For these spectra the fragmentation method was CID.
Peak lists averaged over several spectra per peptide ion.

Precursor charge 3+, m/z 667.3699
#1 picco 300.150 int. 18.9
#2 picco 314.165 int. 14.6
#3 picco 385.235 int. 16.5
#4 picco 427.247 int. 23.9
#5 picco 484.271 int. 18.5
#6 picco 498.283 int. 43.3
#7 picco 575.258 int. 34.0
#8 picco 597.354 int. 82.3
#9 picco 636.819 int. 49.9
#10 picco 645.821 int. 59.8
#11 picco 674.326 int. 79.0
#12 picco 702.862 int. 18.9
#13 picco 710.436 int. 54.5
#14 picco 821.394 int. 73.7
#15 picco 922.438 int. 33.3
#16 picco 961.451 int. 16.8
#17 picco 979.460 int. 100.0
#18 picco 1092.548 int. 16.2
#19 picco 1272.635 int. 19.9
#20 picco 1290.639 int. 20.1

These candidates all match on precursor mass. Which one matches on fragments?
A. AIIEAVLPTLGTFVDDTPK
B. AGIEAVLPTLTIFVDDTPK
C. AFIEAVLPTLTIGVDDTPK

Pick A, AIIEAVLPTLGTFVDDTPK. The b and y ion matches total 12 for A, 3 for B and 2 for C.

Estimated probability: 99%
What each peak is:
| m/z | ion |
|---|---|
| 575.26 | y5 |
| 674.33 | y6 |
| 821.39 | y7 |
| 922.44 | y8 |
| 979.46 | y9 |
| 1092.55 | y10 |
| 1290.64 | y12 |
| 645.82 | y12^2 |
| 427.25 | b4 |
| 498.28 | b5 |
| 597.35 | b6 |
| 710.44 | b7 |
| 961.45 | y9-18 |
| 1272.64 | y12-18 |
| 636.82 | y12-18^2 |
| 300.15 | internal EAV |
| 314.17 | internal IEA |